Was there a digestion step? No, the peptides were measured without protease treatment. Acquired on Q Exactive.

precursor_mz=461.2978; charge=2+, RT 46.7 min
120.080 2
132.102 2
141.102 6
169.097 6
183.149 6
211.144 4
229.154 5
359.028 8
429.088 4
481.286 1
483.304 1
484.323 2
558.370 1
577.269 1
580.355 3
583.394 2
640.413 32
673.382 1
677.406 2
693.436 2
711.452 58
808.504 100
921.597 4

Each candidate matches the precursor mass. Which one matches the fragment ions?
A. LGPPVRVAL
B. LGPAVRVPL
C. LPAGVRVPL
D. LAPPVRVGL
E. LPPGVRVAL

C

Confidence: very high
Fragment ions: y1 (132.10) | int. PA-CO (141.10) | int. PA (169.10) | a2 (183.15) | b2 (211.14) | y2 (229.15) | int. PAGVR (481.29) | y4 (484.32) | int. PAGVRV (580.36) | y5 (583.39) | y6 (640.41) | b7 (693.44) | y7 (711.45) | y8 (808.50)